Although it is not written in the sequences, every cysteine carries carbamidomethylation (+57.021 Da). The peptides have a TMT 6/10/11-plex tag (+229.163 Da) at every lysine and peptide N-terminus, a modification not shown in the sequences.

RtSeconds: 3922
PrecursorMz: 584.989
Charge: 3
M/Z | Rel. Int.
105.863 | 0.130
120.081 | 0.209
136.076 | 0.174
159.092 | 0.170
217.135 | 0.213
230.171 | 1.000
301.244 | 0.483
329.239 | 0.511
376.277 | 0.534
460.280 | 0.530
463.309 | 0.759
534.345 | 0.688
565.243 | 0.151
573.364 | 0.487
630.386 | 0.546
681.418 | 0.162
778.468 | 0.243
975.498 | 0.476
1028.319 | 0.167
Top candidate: VMLGETDPFASK
Certainty: 0.99
Calculated monoisotopic mass: 1751.9534 Da
Share of listed intensity explained: 87%
Cleavages seen: 9 of 11
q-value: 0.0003
Source protein: Nucleoside diphosphate kinase (nme2b.2, Q7SXL4)
Neutral mass: 1751.945 Da
Residues whose order the peaks leave open: E5-D7
Fragment matches:
ion	m/z
intact tag	230.17
y(2)	463.31
y(3)	534.35
b(4)	630.39
y(1)	376.28
b(2)	460.28
b(1)	329.24
b(3)	573.36
a(1)	301.24
b(7)	975.50
y(5)	778.47
Imm-F	120.08
y(4)	681.42

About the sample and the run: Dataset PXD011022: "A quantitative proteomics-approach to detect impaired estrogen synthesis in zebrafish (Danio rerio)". Derived from Danio rerio. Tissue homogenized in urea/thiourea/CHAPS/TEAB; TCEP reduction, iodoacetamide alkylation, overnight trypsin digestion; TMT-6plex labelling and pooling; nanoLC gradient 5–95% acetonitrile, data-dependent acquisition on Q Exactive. Recorded for this sample: material: liver; time: 21 days exposure. The peptides come from proteins digested with trypsin. Mass spectrometer used: Q Exactive.